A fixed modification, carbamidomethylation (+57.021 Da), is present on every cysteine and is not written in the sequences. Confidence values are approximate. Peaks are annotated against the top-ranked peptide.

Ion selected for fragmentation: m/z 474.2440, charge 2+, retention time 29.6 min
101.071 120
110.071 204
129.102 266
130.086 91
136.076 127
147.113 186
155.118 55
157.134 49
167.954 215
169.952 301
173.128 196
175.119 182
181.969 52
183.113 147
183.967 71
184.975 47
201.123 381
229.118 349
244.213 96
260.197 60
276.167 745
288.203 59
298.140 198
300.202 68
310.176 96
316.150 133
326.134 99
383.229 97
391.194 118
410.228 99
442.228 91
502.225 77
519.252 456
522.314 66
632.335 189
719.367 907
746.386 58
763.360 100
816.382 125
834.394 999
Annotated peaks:
* 175.119 = y1 +R
* 276.167 = y2 +T
* 391.194 = y3 +D
* 519.252 = y4 +Q
* 632.335 = y5 +I
* 719.367 = y6 +S
* 834.394 = y7 +D
* 229.118 = b2 +ID
* 316.150 = b3 +S
* 502.225 = y4-17
* 816.382 = y7-18
* 298.140 = b3-18
* 201.123 = a2
* 101.071 = imm. Q
Assignment: IDSIQDTR
Match probability: 99%
Other possibilities: n/a
PTMs: none
Calculated monoisotopic mass: 946.4720 Da
Matched intensity: 62%
Species: Entamoeba histolytica
Neutral mass: 946.473 Da

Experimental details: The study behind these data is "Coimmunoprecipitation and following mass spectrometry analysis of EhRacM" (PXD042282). Derived from Entamoeba histolytica HM-1:IMSS. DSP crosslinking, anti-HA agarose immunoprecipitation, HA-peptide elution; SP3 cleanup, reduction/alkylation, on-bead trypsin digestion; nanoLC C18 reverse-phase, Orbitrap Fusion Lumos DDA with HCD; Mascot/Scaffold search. Sample conditions: strain: HM-1:IMSS; material: trophozoites; genotype: HA-EhRacM overexpression; treatment: DSP crosslinking; medium: BIS medium; extract: anti-HA co-immunoprecipitation eluate. Cleaved with trypsin. MS instrument: Orbitrap Fusion Lumos.